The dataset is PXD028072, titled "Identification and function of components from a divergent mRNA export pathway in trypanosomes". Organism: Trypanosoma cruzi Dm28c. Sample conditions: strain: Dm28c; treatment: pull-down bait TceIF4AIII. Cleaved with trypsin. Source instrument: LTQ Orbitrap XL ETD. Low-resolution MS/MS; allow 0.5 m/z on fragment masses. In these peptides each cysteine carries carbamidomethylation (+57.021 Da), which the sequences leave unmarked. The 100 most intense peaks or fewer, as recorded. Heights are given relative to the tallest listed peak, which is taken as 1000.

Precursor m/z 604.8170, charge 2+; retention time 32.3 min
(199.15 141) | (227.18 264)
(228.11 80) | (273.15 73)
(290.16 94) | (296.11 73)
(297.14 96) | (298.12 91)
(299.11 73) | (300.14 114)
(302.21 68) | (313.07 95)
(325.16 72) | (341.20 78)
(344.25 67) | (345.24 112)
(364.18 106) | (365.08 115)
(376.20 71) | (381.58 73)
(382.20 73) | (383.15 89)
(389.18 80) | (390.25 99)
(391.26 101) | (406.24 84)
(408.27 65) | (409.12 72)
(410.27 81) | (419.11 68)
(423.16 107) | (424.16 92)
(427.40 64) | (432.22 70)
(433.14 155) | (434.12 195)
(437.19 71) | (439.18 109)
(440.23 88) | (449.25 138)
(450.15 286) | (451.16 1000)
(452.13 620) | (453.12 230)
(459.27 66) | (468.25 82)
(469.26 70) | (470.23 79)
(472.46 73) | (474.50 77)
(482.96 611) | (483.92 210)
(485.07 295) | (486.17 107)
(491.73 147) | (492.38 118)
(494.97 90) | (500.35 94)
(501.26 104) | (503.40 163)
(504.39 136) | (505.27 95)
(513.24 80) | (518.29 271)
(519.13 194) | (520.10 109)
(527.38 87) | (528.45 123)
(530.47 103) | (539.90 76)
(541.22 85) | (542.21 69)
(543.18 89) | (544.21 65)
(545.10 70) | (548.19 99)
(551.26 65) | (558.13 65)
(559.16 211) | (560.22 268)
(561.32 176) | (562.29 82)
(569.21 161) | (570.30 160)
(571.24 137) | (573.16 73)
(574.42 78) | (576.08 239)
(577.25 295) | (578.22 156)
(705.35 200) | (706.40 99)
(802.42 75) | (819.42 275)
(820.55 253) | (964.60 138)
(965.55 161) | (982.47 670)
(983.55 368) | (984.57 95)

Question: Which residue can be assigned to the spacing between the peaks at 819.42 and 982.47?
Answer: The gap comes to 163.05. The residue that fits is tyrosine (Y), residue mass 163.06.

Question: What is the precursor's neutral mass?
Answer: Subtract 1.00728 from the m/z and multiply the result by 2: 1207.619 Da.

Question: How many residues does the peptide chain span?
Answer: The peptide has 10 residues.

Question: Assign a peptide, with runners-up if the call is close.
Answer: ILYNTTNVDR 99%

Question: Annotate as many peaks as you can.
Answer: 199.15 = a2 | 227.18 = b2 | 273.15 = y2-NH3 | 290.16 = y2 | 389.18 = y3 | 390.25 = b3 | 410.27 = y7++ | 482.96 = y8-H2O++ | 491.73 = y8++ | 503.40 = y4 | 705.35 = y6 | 819.42 = y7 | 982.47 = y8 | 983.55 = y8 13C

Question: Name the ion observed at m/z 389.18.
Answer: The peak at m/z 389.18 is the ion y3, which here means the last 3 residues (VDR), charge 1+.

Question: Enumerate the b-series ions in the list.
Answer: b2 and b3.

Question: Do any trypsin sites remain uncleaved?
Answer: No missed sites.

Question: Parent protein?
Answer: Uncharacterized protein (TCDM_14147, V5AVE3), residues 10 to 19.